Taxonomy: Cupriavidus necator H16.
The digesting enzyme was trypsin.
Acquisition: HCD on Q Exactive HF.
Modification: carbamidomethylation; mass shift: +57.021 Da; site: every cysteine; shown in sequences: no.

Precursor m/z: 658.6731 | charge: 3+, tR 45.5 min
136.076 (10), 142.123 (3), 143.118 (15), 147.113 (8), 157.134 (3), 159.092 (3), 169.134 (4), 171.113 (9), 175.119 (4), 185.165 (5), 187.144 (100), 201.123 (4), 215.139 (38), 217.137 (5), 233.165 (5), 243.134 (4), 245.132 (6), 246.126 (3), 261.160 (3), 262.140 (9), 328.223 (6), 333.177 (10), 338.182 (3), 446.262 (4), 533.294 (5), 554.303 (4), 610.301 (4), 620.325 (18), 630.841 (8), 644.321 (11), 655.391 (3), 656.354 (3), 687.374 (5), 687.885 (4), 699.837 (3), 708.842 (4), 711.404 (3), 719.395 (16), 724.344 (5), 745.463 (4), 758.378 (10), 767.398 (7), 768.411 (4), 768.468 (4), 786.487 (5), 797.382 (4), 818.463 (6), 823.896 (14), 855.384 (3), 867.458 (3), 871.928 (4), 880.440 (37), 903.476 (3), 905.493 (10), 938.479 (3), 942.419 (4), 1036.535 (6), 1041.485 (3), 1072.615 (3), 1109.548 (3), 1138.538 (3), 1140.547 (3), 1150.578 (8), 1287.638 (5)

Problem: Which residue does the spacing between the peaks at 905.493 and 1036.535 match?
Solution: It works out to 131.042, which fits methionine (M) (residue mass 131.040).

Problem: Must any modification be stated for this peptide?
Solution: Modifications to report: none.

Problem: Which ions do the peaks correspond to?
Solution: 147.11 is y1 +K; 262.14 is y2 +D; 333.18 is y3 +A; 446.26 is y4 +I; 533.29 is y5 +S; 620.33 is y6 +S; 719.40 is y7 +V; 818.46 is y8 +V; 905.49 is y9 +S; 1036.54 is y10 +M; 1150.58 is y11 +N; 1287.64 is y12 +H; 644.32 is y12++; 708.84 is y13++ +E; 758.38 is y14++ +V; 823.90 is y15++ +M; 880.44 is y16++ +L; 215.14 is b2 +TI; 328.22 is b3 +L; 687.37 is b6 +MVE; 938.48 is b8 +HN; 699.84 is y13-H2O++; 871.93 is y16-NH3++; 1138.54 is b10-H2O; 187.14 is a2; 201.12 is internal SI; 217.14 is internal LM-CO; 245.13 is internal LM

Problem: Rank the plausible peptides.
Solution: TILMVEHNMSVVSSIADK
ID confidence: secure
Not ruled out: -

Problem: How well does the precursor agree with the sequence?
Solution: We calculate m/z 658.6727, so the error is +0.7 ppm.

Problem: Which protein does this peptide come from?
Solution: ABC transporter ATP-binding protein (H16_A3662, Q0K5K2), residues 201 to 218; it is shared, with other genes numbering 1.

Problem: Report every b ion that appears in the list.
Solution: b2, b3, b6 and b8.

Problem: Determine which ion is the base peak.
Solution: The peak at m/z 187.144 is the ion a2, which here means the first 2 residues (TI), charge 1+, minus CO.